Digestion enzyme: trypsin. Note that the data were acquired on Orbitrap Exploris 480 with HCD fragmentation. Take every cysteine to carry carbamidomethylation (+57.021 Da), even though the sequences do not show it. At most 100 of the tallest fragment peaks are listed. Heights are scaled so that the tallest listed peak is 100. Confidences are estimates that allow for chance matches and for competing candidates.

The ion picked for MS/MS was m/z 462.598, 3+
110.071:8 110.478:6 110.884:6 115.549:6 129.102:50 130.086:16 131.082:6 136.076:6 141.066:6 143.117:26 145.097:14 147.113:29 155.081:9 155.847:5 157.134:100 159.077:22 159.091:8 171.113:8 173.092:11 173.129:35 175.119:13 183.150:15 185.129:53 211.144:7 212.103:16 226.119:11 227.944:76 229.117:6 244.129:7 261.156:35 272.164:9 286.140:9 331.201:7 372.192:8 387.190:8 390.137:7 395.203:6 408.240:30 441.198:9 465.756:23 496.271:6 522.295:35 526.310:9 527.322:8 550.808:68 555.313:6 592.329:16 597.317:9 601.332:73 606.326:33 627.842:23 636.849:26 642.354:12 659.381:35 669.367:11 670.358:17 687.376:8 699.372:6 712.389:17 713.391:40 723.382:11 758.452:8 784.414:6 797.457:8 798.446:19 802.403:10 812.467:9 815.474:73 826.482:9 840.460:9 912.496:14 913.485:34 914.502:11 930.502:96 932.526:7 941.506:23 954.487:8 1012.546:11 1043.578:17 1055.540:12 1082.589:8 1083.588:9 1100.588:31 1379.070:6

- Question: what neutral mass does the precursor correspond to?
  The neutral mass is 1384.772 Da, from (m/z − 1.00728) × 3.

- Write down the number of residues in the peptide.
  13 residues.

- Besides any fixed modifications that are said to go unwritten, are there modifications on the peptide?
  None to report.

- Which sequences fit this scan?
  LATGLDGVRIENK
Confidence: high

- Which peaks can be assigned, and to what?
  157.134 is a2, 930.502 is y8, 815.474 is y7, 601.332 is y11^2+, 550.808 is y10^2+, 185.129 is b2, 129.102 is y1-H2O, 659.381 is y5, 522.295 is y9^2+, 261.156 is y2, 913.485 is y8-NH3, 408.240 is y7^2+, 147.113 is y1, 636.849 is y12^2+, 143.117 is int GL-CO, 627.842 is y12-H2O^2+, 465.756 is y8^2+, 159.077 is int TG, 798.446 is y7-NH3, 1043.578 is y9, 130.086 is y1-NH3, 592.329 is y11-H2O^2+, 145.097 is int AT-CO, 912.496 is y8-H2O, 642.354 is y5-NH3, 173.092 is int AT, 286.140 is int GLD, 1083.588 is y10-NH3, 155.081 is int AT-H2O, 1082.589 is y10-H2O, 758.452 is y6, 387.190 is int TGLD, 171.113 is int GL, 372.192 is y3-H2O, 797.457 is y7-H2O, 244.129 is y2-NH3, 141.066 is int TG-H2O, 229.117 is int LD, 131.082 is y2^2+

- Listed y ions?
  y1, y2, y5, y6, y7, y8, y9, y10, y11 and y12.